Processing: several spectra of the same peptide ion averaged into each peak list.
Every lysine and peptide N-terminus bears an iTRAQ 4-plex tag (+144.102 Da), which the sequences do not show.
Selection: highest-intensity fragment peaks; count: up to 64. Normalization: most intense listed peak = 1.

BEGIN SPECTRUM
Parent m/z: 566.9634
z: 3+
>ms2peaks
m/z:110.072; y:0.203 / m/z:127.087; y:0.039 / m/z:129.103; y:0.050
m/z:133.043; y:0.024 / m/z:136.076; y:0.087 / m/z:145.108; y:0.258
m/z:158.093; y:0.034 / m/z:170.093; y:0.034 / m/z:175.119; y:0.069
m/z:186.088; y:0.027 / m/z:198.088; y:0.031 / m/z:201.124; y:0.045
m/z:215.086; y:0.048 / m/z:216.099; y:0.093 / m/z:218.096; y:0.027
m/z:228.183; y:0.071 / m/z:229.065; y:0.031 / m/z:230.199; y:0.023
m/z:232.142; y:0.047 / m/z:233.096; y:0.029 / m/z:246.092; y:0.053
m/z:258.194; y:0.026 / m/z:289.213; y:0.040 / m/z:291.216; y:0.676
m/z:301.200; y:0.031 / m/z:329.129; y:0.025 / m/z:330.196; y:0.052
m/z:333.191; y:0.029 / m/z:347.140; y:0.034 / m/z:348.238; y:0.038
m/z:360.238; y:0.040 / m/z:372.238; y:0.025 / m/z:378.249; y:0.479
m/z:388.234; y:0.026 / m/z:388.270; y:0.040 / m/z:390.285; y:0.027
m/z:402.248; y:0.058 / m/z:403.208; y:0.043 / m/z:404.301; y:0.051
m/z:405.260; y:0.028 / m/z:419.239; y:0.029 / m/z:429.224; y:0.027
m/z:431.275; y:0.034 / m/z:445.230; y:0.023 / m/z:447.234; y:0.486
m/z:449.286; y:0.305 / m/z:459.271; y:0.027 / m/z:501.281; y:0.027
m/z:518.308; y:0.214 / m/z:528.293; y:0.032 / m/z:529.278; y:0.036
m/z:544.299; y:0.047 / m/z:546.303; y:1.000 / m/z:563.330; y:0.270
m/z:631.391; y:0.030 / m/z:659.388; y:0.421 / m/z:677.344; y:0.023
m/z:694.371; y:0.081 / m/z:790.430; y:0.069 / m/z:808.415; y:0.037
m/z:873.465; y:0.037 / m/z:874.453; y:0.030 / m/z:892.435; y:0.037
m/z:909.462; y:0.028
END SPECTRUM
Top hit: STNVLMTNMNASK
Confidence in the match: 99%
Other possibilities: nothing close
PTMs: only the fixed ones; Share of listed intensity explained: 80%; Order not shown by the fragments: none
Assignments: whole tag 145.108, int. NA-CO 158.093, int. NA 186.088, int. TN-H2O 198.088, int. MT-H2O 215.086, int. TN 216.099, int. NM-CO 218.096, b1 232.142, int. MT 233.096, int. NM 246.092, y1 291.216, int. MTN-H2O 329.129, b2 333.191, int. MTN 347.140, y2-H2O 360.238, y2 378.249, a3 419.239, b3-H2O 429.224, y3-H2O 431.275, b3 447.234, y3 449.286, a4 518.308, b4-H2O 528.293, b4-NH3 529.278, b4 546.303, y4 563.330, a5 631.391, b5 659.388, y5-NH3 677.344, y5 694.371, b6 790.430, y6 808.415, b7-H2O 873.465, b7-NH3 874.453, y7-NH3 892.435, y7 909.462

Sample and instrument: Organism: Plasmodium falciparum. Spectra were acquired by HCD fragmentation.